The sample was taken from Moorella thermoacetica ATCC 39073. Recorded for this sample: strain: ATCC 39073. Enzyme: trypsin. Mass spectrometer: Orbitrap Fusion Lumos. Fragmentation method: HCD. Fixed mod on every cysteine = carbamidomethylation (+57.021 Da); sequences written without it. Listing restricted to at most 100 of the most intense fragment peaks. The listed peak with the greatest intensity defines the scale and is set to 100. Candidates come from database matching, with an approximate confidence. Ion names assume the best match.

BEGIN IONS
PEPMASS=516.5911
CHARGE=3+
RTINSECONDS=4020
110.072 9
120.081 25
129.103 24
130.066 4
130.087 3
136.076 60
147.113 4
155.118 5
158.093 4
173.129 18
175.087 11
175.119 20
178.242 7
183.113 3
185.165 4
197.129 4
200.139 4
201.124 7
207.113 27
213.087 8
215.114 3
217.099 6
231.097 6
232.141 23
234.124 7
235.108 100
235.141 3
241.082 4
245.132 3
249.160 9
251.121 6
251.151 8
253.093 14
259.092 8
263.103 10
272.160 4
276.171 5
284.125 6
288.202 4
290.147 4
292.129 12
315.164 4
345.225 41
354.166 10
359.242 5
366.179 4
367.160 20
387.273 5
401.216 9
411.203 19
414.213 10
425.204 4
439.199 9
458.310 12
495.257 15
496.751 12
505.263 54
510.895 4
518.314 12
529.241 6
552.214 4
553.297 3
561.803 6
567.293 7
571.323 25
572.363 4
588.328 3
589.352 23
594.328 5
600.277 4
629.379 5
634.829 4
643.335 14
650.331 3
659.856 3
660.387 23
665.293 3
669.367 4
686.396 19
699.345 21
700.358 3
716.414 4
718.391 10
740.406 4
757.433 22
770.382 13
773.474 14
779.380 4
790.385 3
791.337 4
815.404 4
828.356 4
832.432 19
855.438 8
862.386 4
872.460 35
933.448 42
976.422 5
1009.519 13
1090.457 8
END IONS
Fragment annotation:
y1: 175.12
y2: 232.14
y3: 345.23
y4: 458.31
y6: 629.38
y7: 686.40
y8: 757.43
y9: 872.46
y10: 1009.52
y10++: 505.26
y11++: 561.80
y12++: 643.34
b2: 263.10
b6: 791.34
b9: 976.42
b10: 1090.46
y1-NH3: 158.09
y2-NH3: 215.11
y7-NH3: 669.37
y8-NH3: 740.41
y9-NH3: 855.44
y10-NH3++: 496.75
y11-NH3++: 553.30
y12-NH3++: 634.83
a2: 235.11
int IH: 251.15
int HD: 253.09
int IHD: 366.18
int YIH: 414.21
int YIHD: 529.24
imm(H): 110.07
imm(F): 120.08
imm(Y): 136.08
Best match: DFYIHDAGGNLIGR
Reliability: 0.99
Formula: C69H102N20O21
Monoisotopic mass: 1546.7528 Da
Error: -0.9 ppm
Bond coverage: 12 of 13
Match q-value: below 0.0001
Measured neutral mass: 1546.751 Da
Order not fixed by the main ion series: D1-F2
Further peaks fit a co-eluting peptide: EELAAMLVR, 2+, precursor 516.28. Ions: b2 259.09, y3 387.27, y4 518.31, y5 589.35, y6 660.39, y7 773.47